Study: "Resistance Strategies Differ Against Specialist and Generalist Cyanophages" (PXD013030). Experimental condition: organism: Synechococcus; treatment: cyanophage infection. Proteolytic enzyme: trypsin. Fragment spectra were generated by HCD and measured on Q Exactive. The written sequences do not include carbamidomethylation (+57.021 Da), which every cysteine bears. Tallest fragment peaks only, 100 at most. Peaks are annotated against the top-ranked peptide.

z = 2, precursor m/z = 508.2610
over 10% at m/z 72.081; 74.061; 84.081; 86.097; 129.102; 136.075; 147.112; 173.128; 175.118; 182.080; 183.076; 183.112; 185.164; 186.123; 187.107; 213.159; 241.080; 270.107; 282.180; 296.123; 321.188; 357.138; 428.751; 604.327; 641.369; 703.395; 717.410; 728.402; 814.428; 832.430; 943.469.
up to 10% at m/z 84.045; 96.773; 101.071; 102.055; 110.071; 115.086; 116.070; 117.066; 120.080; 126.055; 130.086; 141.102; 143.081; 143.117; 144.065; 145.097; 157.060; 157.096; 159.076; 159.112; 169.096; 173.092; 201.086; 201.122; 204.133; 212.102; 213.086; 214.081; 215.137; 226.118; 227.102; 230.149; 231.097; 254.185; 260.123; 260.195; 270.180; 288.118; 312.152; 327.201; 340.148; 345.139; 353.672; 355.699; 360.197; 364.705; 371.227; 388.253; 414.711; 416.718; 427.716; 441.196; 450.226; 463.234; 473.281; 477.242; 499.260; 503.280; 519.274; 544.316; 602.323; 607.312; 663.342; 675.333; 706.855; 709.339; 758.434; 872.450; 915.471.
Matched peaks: y1 +R 175.118, y3 +NA 360.197, y4 +L 473.281, y5 +A 544.316, y6 +P 641.369, y6^2+ 321.188, y7 +S 728.402, y7^2+ 364.705, y9 +GS 872.450, b1 +[+42.0106]-T 144.065, b2 +G 201.086, b3 +S 288.118, y7-18^2+ 355.699, b2-18 183.076, b3-18 270.107, b4-18 357.138, a1 116.070, a2 173.092, a3 260.123, int. PAL 282.180, imm. T 74.061, imm. L/I 86.097
Ranked matches:
#1 [+42.0106]-TGSSPALNAR [99%]
Molecular formula: C41H70N14O16 | Theoretical neutral mass: 1014.5094 Da | Explained intensity: 30% | Neutral mass: 1014.507 Da | Order not shown by the fragments: N8-A9